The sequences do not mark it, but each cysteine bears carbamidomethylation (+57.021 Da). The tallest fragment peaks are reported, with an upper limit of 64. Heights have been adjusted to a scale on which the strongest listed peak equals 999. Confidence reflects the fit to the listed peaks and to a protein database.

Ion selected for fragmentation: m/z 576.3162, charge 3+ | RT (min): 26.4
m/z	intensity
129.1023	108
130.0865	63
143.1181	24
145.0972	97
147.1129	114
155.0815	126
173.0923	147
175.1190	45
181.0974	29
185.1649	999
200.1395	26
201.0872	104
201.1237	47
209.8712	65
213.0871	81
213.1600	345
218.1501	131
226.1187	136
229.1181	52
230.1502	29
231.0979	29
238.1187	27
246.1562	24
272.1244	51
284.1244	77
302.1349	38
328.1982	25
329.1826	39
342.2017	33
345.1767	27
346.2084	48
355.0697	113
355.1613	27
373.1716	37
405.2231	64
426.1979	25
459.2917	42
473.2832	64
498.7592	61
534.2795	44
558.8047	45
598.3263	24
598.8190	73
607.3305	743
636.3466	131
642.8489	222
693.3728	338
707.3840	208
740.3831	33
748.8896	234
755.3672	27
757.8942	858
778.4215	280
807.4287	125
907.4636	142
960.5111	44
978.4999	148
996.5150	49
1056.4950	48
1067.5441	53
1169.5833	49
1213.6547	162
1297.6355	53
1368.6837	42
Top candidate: LVETAPGVSREEIQAK (confidence 99%)
Formula: C74H127N21O26
Theoretical neutral mass: 1725.9261 Da
Bonds covered: 11 of 15
Source protein: CoA transferase subunit B (H16_A1332, Q0KBZ9)
Protein positions: 191-206
Organism: Cupriavidus necator
Observed mass: 1725.927 Da
Order taken from the database: G7-V8, S9-E12
Labelled peaks:
y1-H2O	129.1023
y1-NH3	130.0865
y1	147.1129
int(PG)	155.0815
a2	185.1649
y2-H2O	200.1395
y2-NH3	201.1237
int(ET-H2O)	213.0871
b2	213.1600
y2	218.1501
int(APG)	226.1187
int(VE)	229.1181
y4^2+	230.1502
int(ET)	231.0979
int(ETA-H2O)	284.1244
int(ETA)	302.1349
y3-H2O	328.1982
y3-NH3	329.1826
b3	342.2017
y3	346.2084
y4	459.2917
y10^2+	558.8047
y11-H2O^2+	598.3263
y11-NH3^2+	598.8190
y11^2+	607.3305
y12^2+	642.8489
y13^2+	693.3728
y14-H2O^2+	748.8896
y14^2+	757.8942
y15^2+	807.4287
y8	960.5111
y11	1213.6547
Likely co-fragmented peptide: ATAEAAYNIAR/2 at m/z 575.80, with b2 173.0923, y1 175.1190, y2 246.1562, b4 373.1716, y4 473.2832, y5 636.3466, y6 707.3840, y7 778.4215, y8 907.4636, y9 978.4999

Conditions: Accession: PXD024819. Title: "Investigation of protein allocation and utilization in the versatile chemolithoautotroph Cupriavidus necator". Origin (species): Cupriavidus necator H16. Recorded for this sample: strain: H16 (DSM 428); genome: GCA_000009285.2; material: whole cells; setting: chemostat steady state; medium: minimal medium, ammonium limitation (fructose carbon source); dilution rate: 0.25 per hour. Proteins were cut into peptides with trypsin. Mass spectrometer Q Exactive HF, fragmentation HCD.